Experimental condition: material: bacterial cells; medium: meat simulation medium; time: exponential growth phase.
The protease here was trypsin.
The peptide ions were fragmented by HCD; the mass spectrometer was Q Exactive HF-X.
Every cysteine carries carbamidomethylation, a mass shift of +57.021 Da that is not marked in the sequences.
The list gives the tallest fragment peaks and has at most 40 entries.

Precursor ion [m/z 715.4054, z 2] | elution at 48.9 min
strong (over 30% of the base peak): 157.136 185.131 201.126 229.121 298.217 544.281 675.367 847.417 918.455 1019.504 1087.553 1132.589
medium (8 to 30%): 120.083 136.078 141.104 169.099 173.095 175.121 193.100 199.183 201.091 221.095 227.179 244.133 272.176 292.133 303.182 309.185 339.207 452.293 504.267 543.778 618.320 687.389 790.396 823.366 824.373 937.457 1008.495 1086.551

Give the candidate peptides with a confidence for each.
AIIITAGN(+0.98)GAFQPR, very strong

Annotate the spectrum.
120.083 [immonium F], 157.136 [a2], 173.095 [internal TA], 175.121 [y1], 185.131 [b2], 199.183 [internal II-28], 227.179 [internal II], 272.176 [y2], 298.217 [b3], 675.367 [y6], 790.396 [y7], 847.417 [y8], 918.455 [y9], 1019.504 [y10], 1132.589 [y11]

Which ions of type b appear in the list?
b2 and b3.

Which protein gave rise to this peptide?
Ferredoxin--NADP reductase (RAK27_00045, A0AAW9JNY8, Carnobacterium maltaromaticum), residues 114 to 127.

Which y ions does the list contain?
y1, y2, y6, y7, y8, y9, y10 and y11.